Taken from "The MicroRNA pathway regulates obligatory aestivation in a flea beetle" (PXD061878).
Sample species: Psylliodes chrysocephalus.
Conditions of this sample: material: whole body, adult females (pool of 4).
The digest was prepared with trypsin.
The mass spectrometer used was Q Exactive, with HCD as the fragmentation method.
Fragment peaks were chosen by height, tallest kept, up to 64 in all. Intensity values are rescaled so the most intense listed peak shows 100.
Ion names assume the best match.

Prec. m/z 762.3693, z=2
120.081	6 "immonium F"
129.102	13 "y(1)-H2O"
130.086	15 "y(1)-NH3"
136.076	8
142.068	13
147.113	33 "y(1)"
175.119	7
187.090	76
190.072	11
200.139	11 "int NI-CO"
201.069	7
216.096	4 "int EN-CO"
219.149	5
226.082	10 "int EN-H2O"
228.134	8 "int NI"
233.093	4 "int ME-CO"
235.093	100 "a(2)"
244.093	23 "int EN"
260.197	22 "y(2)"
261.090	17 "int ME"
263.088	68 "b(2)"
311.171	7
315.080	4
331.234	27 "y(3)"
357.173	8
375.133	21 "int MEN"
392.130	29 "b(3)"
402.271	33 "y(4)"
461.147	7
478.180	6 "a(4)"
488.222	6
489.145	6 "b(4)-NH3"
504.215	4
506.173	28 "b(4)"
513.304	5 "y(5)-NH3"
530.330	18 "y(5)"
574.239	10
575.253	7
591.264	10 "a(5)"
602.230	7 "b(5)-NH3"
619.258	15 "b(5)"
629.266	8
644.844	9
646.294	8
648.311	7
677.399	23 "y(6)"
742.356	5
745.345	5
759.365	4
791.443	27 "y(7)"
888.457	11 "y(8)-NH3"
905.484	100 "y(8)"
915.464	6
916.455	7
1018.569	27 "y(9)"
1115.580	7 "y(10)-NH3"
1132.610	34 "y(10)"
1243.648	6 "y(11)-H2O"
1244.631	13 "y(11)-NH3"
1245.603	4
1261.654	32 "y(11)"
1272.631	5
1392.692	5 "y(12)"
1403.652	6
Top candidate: MMENINNFQAAIK (confident)
Mods: none
Calculated mass: 1522.7272 Da
Mass error: -2.1 ppm
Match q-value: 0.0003
Precursor neutral mass: 1522.724 Da
Order not fixed by the main ion series: none